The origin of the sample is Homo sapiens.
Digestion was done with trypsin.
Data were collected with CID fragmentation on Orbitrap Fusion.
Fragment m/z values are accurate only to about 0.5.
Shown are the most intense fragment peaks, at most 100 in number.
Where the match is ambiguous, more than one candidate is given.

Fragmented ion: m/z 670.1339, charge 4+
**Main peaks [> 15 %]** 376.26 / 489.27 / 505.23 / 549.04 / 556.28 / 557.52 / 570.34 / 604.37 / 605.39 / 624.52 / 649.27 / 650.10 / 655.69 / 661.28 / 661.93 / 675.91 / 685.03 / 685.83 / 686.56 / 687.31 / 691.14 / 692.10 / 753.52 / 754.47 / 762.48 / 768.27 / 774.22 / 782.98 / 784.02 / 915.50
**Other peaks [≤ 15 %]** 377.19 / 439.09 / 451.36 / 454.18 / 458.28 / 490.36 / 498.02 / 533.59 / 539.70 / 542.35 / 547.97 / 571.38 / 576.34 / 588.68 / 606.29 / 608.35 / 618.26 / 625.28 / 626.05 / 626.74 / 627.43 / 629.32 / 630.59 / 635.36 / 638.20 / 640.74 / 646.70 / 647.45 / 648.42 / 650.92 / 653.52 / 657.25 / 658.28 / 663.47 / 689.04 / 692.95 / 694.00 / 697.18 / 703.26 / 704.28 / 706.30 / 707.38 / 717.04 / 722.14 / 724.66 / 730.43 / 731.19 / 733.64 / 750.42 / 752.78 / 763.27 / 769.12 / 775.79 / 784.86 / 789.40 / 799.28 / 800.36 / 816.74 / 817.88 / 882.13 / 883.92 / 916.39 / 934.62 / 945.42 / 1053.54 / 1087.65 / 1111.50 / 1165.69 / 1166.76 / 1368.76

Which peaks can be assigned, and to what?
y(1): 376.26
y(1) isotope: 377.19
y(2): 489.27
y(2) isotope: 490.36
a(3): 542.35
y(8)^2: 557.52
b(3): 570.34
b(3) isotope: 571.38
y(3): 604.37
y(3) isotope: 605.39
y(10)^2: 655.69
b(10)-H2O^2: 675.91
b(10)^2: 685.03
y(11)^2: 691.14
b(11)^2: 733.64
b(12)^2: 782.98
y(12)^2: 784.02
y(5): 789.40
y(14)^2: 882.13
b(6): 915.50
b(6) isotope: 916.39
b(8) or y(18)^2: 1111.50
b(10): 1368.76

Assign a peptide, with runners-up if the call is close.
{"[TMT6plex]-NILPM[Oxidation]TPVWAPVPNLNADLK[TMT6plex]": 0.99}